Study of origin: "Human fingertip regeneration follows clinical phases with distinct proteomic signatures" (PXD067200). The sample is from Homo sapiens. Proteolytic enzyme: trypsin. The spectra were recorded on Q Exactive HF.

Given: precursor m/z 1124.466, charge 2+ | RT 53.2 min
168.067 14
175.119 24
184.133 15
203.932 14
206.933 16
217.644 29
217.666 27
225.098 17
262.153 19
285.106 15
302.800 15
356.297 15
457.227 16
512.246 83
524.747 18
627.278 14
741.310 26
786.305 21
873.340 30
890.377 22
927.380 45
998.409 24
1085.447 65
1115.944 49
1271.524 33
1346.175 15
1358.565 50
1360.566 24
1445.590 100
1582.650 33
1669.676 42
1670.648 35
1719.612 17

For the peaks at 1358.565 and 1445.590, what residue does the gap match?
Subtraction gives 87.025, which matches the residue mass of serine (S) (87.032).

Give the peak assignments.
175.12 y1
262.15 y2
512.25 y4
627.28 y5
741.31 y6
927.38 y8
998.41 y9
1085.45 y10
1271.52 y11
1358.57 y12
1445.59 y13
1582.65 y14
1669.68 y15
890.38 b8
786.31 b7-17
873.34 b8-17
1360.57 b13-18
1115.94 precursor-17^2
225.10 internal-SH

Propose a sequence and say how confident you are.
QESSFSHSSWSAGENDSYSR (very strong)

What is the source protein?
Hornerin (HRNR, Q86YZ3), residues 123 to 142.

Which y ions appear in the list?
y1, y2, y4, y5, y6, y8, y9, y10, y11, y12, y13, y14 and y15.

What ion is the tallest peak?
That peak, m/z 1445.590, is y13: the last 13 residues (SSWSAGENDSYSR), charge 1+.

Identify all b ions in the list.
b8.